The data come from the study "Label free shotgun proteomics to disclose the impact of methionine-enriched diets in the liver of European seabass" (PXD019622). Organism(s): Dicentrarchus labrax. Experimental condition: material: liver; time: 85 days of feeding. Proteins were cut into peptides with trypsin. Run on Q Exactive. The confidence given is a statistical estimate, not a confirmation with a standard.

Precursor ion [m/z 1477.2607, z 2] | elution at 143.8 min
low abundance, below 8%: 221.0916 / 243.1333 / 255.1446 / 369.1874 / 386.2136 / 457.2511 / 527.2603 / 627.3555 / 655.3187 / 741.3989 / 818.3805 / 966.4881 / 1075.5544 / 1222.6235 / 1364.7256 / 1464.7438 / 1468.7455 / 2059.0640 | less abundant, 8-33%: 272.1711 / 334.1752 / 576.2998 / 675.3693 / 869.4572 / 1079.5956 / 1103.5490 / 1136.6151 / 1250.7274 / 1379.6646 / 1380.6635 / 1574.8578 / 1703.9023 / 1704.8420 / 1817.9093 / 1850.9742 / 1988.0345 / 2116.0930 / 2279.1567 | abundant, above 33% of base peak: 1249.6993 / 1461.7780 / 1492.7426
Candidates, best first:
1) GYILEVYGAHFELPDLGPIGANGLANPR: very high, 99%
Molecular formula: C136H205N35O39; Theoretical neutral mass: 2952.5134 Da; Mass error: -2.2 ppm; Intensity explained: 91%; Bond coverage: 21 of 27; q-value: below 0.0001; Source protein: Homogentisate 1,2-dioxygenase (hgd, A0A8C4HIJ2); Position in protein: 210-237
Assignments: 221.0916: b2+, 243.1333: internal LE, 255.1446: y2-NH3+, 272.1711: y2+, 334.1752: b3+, 369.1874: y3-NH3+, 386.2136: y3+, 457.2511: y4+, 527.2603: internal HFEL, 576.2998: b5+, 627.3555: y6+, 675.3693: b6+, 741.3989: y7+, 869.4572: y9+, 966.4881: b9+, 1075.5544: a10+, 1079.5956: y11+, 1103.5490: b10+, 1136.6151: y12+, 1249.6993: y13+, 1364.7256: y14+, 1379.6646: b12+, 1380.6635: b12+ 13C, 1461.7780: y15+, 1464.7438: a13+, 1468.7455: precursor-NH3++, 1492.7426: b13+, 1574.8578: y16+, 1703.9023: y17+, 1817.9093: b16+, 1850.9742: y18+, 1988.0345: y19+, 2059.0640: y20+, 2116.0930: y21+, 2279.1567: y22+